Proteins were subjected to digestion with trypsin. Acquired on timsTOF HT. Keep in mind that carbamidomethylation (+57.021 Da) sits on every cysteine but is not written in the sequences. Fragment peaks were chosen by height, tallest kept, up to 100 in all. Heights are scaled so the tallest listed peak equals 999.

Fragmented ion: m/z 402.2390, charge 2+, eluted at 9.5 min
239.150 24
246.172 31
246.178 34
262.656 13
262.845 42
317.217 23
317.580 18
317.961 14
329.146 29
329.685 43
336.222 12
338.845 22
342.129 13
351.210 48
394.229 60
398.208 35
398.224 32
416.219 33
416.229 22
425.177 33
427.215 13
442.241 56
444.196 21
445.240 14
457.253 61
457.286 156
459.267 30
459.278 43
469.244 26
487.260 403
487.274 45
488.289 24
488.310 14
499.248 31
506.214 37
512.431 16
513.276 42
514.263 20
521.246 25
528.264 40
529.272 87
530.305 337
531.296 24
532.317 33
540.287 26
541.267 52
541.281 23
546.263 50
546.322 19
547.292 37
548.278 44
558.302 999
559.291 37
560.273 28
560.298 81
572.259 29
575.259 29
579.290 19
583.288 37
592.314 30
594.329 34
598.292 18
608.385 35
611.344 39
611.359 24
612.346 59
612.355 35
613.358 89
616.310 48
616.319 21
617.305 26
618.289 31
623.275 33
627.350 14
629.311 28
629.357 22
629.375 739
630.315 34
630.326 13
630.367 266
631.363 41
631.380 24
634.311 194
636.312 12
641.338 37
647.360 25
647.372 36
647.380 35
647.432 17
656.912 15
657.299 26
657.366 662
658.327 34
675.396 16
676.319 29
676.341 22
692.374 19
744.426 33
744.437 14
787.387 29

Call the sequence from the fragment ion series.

Precursor neutral mass is 802.463 Da (m/z 402.2390, charge state 2+).

y ladder as read from the C-terminus, with water plus a proton (19.018) as the base:
y2 246.178: +227.160 = possibly K + V
y3 317.217: +71.039 = A
y(n) 546.322: +229.105 = possibly Q + T
y(n) 647.372: +101.050 = T
Remainder from the last y ion to MH+: 156.10 = R

The b ions, taken from the N-terminus, build up from a proton (1.007):
b(n) 416.229: +415.222 = a stretch that the mass alone does not identify
b(n) 487.260: +71.031 = A
b(n) 558.302: +71.042 = A
b(n) 657.366: +99.064 = V
Last b -> MH+ - H2O (whole peptide): 128.09 = K

From b 416.229, y 546.322 and the neutral mass: 158.07 = possibly A + S, or G + T

Result: RT<158.07>AAVK, incomplete where a mass is shown.

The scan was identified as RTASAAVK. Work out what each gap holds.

AS accounts for the 158.07 gap (calc. 158.069).
Calculated mass 802.466 Da; observed 802.463 Da.

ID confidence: 98%
Annotated peaks: 246.178 y(2); 317.217 y(3); 398.208 b(4)-H2O; 416.229 b(4); 459.267 a(5); 469.244 b(5)-H2O; 487.260 b(5); 530.305 a(6); 540.287 b(6)-H2O; 541.267 b(6)-NH3; 546.322 y(6); 558.302 b(6); 629.357 y(7)-H2O; 629.375 a(7); 647.372 y(7); 657.366 b(7)